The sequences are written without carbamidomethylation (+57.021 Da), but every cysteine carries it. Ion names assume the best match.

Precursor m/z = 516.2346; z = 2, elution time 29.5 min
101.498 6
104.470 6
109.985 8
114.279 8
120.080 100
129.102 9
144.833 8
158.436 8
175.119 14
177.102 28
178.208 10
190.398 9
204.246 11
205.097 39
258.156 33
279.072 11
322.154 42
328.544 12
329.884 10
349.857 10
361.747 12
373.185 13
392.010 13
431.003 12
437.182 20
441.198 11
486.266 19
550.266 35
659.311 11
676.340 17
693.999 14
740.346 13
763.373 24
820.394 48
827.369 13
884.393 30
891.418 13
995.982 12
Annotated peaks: 175.119 -> y1+; 322.154 -> y2+; 437.182 -> y3+; 550.266 -> y4+; 740.346 -> y5+; 827.369 -> y6+; 884.393 -> y7+; 205.097 -> b2+; 258.156 -> y2-CH4SO+; 373.185 -> y3-CH4SO+; 486.266 -> y4-CH4SO+; 676.340 -> y5-CH4SO+; 763.373 -> y6-CH4SO+; 820.394 -> y7-CH4SO+; 177.102 -> a2+; 120.080 -> imm(F)
ID: FGSW(+3.99)LDM(+15.99)R (confidence 90%)
Elemental formula: C45H66N12O14S
Error: +0.4 ppm
Explained intensity: 68%
Bonds covered: 7 of 7
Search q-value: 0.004
Measured neutral mass: 1030.455 Da

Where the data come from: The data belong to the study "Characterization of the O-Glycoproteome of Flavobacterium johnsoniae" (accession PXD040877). Sample: Flavobacterium johnsoniae UW101. Sample details: strain: UW101; extract: SDS-PAGE gel bands, trypsin digest. Digestion protease: trypsin. The mass spectrometer used for acquisition was Orbitrap Fusion Lumos.